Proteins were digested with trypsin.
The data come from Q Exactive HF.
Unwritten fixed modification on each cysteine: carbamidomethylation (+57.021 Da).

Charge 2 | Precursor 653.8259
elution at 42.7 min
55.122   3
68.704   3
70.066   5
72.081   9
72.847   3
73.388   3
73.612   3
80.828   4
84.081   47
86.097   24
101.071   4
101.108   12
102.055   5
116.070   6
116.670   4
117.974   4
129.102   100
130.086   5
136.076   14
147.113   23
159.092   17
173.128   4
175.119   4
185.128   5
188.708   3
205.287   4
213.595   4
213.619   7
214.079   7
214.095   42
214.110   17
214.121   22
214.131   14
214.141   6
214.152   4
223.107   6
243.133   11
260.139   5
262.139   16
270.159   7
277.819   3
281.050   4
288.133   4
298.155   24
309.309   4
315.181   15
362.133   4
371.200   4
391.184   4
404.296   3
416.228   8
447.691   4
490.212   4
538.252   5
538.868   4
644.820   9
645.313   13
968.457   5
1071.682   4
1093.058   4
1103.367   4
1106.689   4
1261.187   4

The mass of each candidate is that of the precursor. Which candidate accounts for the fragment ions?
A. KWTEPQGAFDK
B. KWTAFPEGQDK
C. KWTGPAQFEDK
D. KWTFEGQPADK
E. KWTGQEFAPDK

Which one? C, KWTGPAQFEDK. Matched b and y ions stand at 4 for A, 4 for B, 6 for C, 4 for D and 4 for E.

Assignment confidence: 0.99
Peak labels:
ion	m/z
y1	147.11
y2	262.14
y3	391.18
y4	538.25
b2	315.18
b3	416.23
y1-H2O	129.10
y1-NH3	130.09
b2-NH3	298.16
a1	101.11
p-H2O^2	644.82
p-NH3^2	645.31
imm P	70.07
imm K-NH3	84.08
imm Q	101.07
imm E	102.06
imm W	159.09